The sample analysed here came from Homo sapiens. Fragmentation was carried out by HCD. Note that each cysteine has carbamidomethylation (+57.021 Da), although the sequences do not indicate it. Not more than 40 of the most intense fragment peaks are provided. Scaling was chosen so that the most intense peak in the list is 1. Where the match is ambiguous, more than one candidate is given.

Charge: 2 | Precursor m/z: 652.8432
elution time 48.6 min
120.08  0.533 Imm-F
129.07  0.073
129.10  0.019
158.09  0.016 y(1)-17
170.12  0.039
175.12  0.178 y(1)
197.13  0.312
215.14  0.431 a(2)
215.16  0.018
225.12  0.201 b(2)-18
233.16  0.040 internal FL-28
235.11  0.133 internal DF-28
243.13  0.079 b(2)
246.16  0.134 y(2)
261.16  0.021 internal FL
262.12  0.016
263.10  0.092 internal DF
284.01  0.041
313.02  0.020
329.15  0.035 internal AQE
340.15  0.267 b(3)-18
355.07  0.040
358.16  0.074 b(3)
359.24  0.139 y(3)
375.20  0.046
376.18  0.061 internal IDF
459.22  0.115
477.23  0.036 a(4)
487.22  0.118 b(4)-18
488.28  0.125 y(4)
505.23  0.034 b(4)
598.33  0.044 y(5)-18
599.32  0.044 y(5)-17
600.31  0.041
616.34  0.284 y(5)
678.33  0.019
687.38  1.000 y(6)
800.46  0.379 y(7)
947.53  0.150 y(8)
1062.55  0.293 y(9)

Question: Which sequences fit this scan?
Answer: EIDFLAQELAR (very strong, 99%)